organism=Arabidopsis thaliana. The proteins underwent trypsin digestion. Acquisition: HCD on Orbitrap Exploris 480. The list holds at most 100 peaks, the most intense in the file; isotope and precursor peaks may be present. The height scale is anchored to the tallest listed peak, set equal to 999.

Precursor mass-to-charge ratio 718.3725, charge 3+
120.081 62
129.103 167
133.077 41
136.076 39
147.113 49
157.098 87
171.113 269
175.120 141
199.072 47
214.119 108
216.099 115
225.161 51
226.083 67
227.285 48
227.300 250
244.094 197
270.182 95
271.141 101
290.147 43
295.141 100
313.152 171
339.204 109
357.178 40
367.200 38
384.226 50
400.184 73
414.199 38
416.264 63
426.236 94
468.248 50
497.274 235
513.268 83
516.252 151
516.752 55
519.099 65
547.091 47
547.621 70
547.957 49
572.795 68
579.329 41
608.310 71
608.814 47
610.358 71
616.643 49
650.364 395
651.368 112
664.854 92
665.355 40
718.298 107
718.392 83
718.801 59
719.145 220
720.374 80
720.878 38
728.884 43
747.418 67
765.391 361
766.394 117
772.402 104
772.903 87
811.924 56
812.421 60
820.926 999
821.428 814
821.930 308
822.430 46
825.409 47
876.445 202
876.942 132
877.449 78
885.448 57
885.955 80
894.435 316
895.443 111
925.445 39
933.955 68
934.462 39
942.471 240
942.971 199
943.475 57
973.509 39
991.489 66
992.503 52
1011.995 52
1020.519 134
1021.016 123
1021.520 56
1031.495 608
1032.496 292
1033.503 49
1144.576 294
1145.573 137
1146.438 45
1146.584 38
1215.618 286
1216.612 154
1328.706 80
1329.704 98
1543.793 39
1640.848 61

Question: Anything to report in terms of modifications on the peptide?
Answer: Yes, it has deamidation on N14.

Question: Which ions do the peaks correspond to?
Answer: 129.103 -> GV-CO internal | 136.076 -> imm(Y) | 157.098 -> GV internal | 171.113 -> b_2 | 175.120 -> y_1 | 214.119 -> VN internal | 216.099 -> SQ internal | 226.083 -> NE-H2O internal | 244.094 -> NE internal | 270.182 -> b_3 | 271.141 -> GVN internal | 295.141 -> PSQ-H2O internal | 313.152 -> PSQ internal | 367.200 -> b_4-NH3 | 384.226 -> b_4 | 400.184 -> GVNE internal | 416.264 -> y_4 | 426.236 -> PSQL internal | 497.274 -> PSQLA internal | 513.268 -> b_5 | 516.252 -> y_9(2+) | 516.752 -> y_9(2+)+i | 572.795 -> y_10(2+) | 579.329 -> y_5 | 608.310 -> y_11(2+) | 608.814 -> y_11(2+)+i | 610.358 -> PSQLAI internal | 650.364 -> y_6 | 651.368 -> y_6+i | 664.854 -> y_12(2+) | 665.355 -> y_12(2+)+i | 720.374 -> y_13-NH3(2+) | 720.878 -> y_13-NH3(2+)+i | 728.884 -> y_13(2+) | 765.391 -> y_7 | 766.394 -> y_7+i | 772.402 -> y_14(2+) | 772.903 -> y_14(2+)+i | 811.924 -> y_15-H2O(2+) | 812.421 -> y_15-H2O(2+)+i | 820.926 -> y_15(2+) | 821.428 -> y_15(2+)+i | 821.930 -> y_15(2+)+2i | 822.430 -> y_15(2+)+3i | 825.409 -> b_8 | 876.445 -> y_16-H2O(2+) | 876.942 -> y_16-H2O(2+)+i | 877.449 -> y_16-H2O(2+)+2i | 885.448 -> y_16(2+) | 885.955 -> y_16(2+)+i | 894.435 -> y_8 | 895.443 -> y_8+i | 933.955 -> y_17-NH3(2+) | 934.462 -> y_17-NH3(2+)+i | 942.471 -> y_17(2+) | 942.971 -> y_17(2+)+i | 943.475 -> y_17(2+)+2i | 1011.995 -> y_19-NH3(2+) | 1020.519 -> y_19(2+) | 1021.016 -> y_19(2+)+i | 1021.520 -> y_19(2+)+2i | 1031.495 -> y_9 | 1032.496 -> y_9+i | 1033.503 -> y_9+2i | 1144.576 -> y_10 | 1145.573 -> y_10+i | 1146.584 -> y_10+2i | 1215.618 -> y_11 | 1216.612 -> y_11+i | 1328.706 -> y_12 | 1329.704 -> y_12+i | 1543.793 -> y_14 | 1640.848 -> y_15

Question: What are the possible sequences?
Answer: IGVNEPSQLAIHEN(deam)AYGLAR - 0.99

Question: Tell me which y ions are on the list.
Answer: y1, y4, y5, y6, y7, y8, y9, y10, y11, y12, y13, y14, y15, y16, y17 and y19.